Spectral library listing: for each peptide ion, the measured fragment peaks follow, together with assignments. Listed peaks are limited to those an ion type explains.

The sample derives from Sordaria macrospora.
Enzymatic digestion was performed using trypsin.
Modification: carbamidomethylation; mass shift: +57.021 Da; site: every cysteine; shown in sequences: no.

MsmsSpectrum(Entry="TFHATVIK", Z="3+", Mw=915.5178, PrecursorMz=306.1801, data={72.0812: (283, "imm. V"), 74.0607: (999, "y1^2"), 84.0811: (476, "imm. K-NH3"), 86.0968: (665, "imm. L/I"), 110.0716: (363, "imm. H"), 120.0809: (286, "imm. F"), 129.1024: (650, "y1-H2O"), 130.0865: (524, "y1-NH3"), 147.1126: (765, "y1"), 209.1033: (121, "internal-HA"), 221.1279: (80, "a2"), 242.1860: (42, "y2-H2O"), 254.1496: (121, "internal-ATV-H2O"), 257.1401: (131, "internal-FH-CO"), 260.1973: (360, "y2"), 272.1609: (82, "internal-ATV"), 285.1345: (551, "internal-FH"), 310.1507: (46, "internal-HAT"), 334.7076: (243, "y6^2"), 356.1711: (136, "internal-FHA"), 359.2656: (105, "y3"), 368.1723: (72, "b3-H2O"), 386.1822: (125, "b3"), 408.2412: (84, "y7^2"), 409.2197: (98, "internal-HATV"), 439.2090: (113, "b4-H2O"), 457.2193: (94, "b4"), 460.3113: (76, "y4"), 513.3392: (48, "y5-H2O"), 531.3521: (384, "y5"), 540.2545: (64, "b5-H2O")})
Certainty: 99%

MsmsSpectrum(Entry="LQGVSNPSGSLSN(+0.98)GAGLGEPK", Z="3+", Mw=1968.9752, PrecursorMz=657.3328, data={147.1127: (78, "y1"), 157.0975: (55, "internal-GV"), 225.1229: (93, "b2-NH3"), 226.1552: (90, "y2-H2O"), 242.1497: (259, "b2"), 244.1651: (596, "y2"), 299.1708: (120, "b3"), 355.1989: (117, "y3-H2O"), 398.2400: (50, "b4"), 430.2291: (197, "y4"), 581.3018: (76, "b6-H2O"), 582.2857: (186, "b6-NH3"), 599.3131: (246, "b6"), 600.3365: (344, "y6"), 671.3684: (86, "y7"), 677.3290: (63, "y15-H2O^2"), 728.3943: (443, "y8"), 840.4125: (43, "b9"), 843.4213: (333, "y9"), 909.4401: (216, "b10-H2O"), 912.4338: (72, "y10-H2O"), 927.4458: (110, "b10"), 930.4525: (999, "y10"), 1043.5239: (111, "y11"), 1130.5558: (72, "y12"), 1187.5884: (165, "y13")})
Certainty: 99%

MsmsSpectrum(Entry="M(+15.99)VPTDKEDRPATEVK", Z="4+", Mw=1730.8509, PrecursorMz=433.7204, data={129.1022: (999, "y1-H2O"), 130.0863: (464, "y1-NH3"), 147.1128: (644, "y1"), 219.1163: (776, "a2"), 228.1706: (111, "y2-H2O"), 246.1812: (752, "y2"), 314.1342: (81, "internal-PTD"), 372.1951: (95, "y13^4"), 495.9227: (440, "y13^3"), 586.8185: (143, "y10^2"), 799.3594: (203, "b7-H2O"), 915.4911: (308, "y8"), 1026.5177: (182, "y9-H2O"), 1044.5310: (600, "y9"), 1388.7031: (636, "y12"), 1422.6814: (199, "b13-CH4SO"), 1467.7394: (80, "y13-H2O")})
Certainty: 95%

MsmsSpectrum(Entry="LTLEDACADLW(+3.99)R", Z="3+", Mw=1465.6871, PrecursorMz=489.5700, data={133.0430: (425, "imm. C(cam)"), 175.1187: (250, "y1"), 187.0708: (64, "internal-DA"), 187.1436: (337, "a2"), 197.1283: (106, "b2-H2O"), 215.1385: (294, "b2"), 243.1330: (99, "internal-LE"), 310.2116: (114, "b3-H2O"), 347.1025: (97, "internal-DAC"), 348.1659: (156, "y2-NH3"), 358.1600: (156, "internal-LED"), 365.1932: (280, "y2"), 457.2647: (63, "b4"), 459.2070: (61, "internal-TLED"), 478.2766: (792, "y3"), 554.2820: (79, "b5-H2O"), 572.2921: (245, "b5"), 593.3032: (959, "y4"), 625.3191: (99, "b6-H2O"), 643.3256: (90, "b6"), 646.3297: (60, "y5-H2O"), 664.3415: (999, "y5"), 824.3741: (274, "y6"), 1010.4415: (160, "y8")})
Certainty: 90%

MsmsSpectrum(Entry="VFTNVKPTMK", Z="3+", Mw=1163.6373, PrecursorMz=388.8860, data={84.0810: (262, "imm. K-NH3"), 87.0558: (55, "imm. N"), 120.0809: (999, "imm. F"), 129.1023: (447, "y1-H2O"), 130.0863: (170, "y1-NH3"), 147.1127: (290, "y1"), 216.0977: (209, "internal-TN"), 219.1490: (381, "a2"), 221.1284: (265, "internal-FT-CO"), 247.1428: (75, "b2"), 249.1235: (94, "internal-FT"), 278.1528: (139, "y2"), 315.1664: (56, "internal-TNV"), 345.1561: (82, "internal-FTN-H2O"), 363.1645: (66, "internal-FTN"), 379.2018: (56, "y3"), 409.2342: (73, "y7^2"), 434.2395: (67, "a4"), 458.2423: (150, "y4-H2O"), 459.7560: (278, "y8^2"), 462.2358: (60, "b4"), 476.2527: (622, "y4"), 524.2825: (75, "y9-H2O^2"), 533.2905: (175, "y9^2"), 586.3311: (56, "y5-H2O"), 604.3491: (346, "y5"), 703.4171: (261, "y6"), 800.4288: (69, "y7-NH3"), 817.4609: (297, "y7"), 918.4965: (98, "y8")})
Certainty: 99%